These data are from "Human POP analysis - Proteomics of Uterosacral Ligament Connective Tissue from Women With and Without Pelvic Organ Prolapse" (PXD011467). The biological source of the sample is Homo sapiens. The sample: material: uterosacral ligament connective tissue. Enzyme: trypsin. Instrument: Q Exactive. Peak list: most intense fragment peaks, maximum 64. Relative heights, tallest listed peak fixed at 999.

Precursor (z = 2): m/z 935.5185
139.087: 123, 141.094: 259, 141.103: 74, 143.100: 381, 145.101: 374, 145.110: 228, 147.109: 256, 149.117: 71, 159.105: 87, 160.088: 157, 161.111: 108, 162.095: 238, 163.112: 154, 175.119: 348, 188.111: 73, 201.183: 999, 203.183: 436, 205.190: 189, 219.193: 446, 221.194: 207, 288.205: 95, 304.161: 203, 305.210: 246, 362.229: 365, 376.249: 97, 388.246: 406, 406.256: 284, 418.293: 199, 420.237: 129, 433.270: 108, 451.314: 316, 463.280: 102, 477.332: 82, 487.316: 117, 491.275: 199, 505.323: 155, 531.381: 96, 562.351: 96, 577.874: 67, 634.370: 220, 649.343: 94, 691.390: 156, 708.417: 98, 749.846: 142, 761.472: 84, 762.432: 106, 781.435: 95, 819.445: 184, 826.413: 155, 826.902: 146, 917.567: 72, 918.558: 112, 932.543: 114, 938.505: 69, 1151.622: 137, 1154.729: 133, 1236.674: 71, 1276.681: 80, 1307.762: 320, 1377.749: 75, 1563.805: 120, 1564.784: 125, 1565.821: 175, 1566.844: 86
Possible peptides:
#1 [+304.2054]-TVEGAGLTEEQK[+304.2054] [99%]
Formula: C66[13C]14H136N20[15N]2O28; Calculated mass: 1869.0305 Da; Precursor mass error: -4.3 ppm; Explained intensity: 20%; Cleavages seen: 9 of 11; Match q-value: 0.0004; Protein's organism: Homo sapiens; Termini: one end was not made by the enzyme; Residues whose order the peaks leave open: T8-E9, E10-Q11
Labelled peaks: 451.314 [y1+]; 708.417 [y3+]; 938.505 [y5+]; 1236.674 [y9+]; 406.256 [b1+]; 505.323 [b2+]; 634.370 [b3+]; 691.390 [b4+]; 762.432 [b5+]; 819.445 [b6+]; 932.543 [b7+]; 562.351 [y2-NH3+]; 487.316 [b2-H2O+]; 477.332 [a2+]; 305.210 [intact tag]